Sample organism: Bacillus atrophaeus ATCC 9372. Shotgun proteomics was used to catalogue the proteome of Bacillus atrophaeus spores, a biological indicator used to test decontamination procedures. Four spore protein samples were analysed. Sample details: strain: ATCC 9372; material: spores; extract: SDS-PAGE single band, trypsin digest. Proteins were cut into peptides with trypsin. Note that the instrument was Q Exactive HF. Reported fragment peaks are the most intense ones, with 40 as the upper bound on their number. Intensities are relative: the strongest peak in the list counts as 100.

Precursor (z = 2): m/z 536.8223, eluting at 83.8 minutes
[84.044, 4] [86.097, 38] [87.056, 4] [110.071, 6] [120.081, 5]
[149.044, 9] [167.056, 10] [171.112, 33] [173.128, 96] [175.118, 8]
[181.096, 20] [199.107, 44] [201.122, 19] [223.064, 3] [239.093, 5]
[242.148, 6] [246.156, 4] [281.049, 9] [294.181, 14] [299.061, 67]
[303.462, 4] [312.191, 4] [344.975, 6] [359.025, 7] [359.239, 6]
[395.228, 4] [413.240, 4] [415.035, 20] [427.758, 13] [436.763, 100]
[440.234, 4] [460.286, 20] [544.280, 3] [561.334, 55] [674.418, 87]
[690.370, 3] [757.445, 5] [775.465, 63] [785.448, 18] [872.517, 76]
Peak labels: 175.118 = y1, 246.156 = y2, 359.239 = y3, 460.286 = y4, 561.334 = y5, 674.418 = y6, 775.465 = y7, 872.517 = y8, 436.763 = y8(2+), 201.122 = b2, 427.758 = y8-H2O(2+), 173.128 = a2, 171.112 = internal PT-CO, 181.096 = internal PT-H2O, 199.107 = internal PT, 294.181 = internal IPT-H2O, 312.191 = internal IPT, 413.240 = internal PTLT, 86.097 = imm L/I
Best hit: SIPTLTTLAR
How sure: 99%
Mods: none; Mass error: +1.2 ppm; Explained intensity: 78%; Source protein: Uncharacterized protein (BATR1942_03655, A0ABM5LV06); Organism: Bacillus atrophaeus; Measured neutral mass: 1071.630 Da; Residues whose order the peaks leave open: S1-I2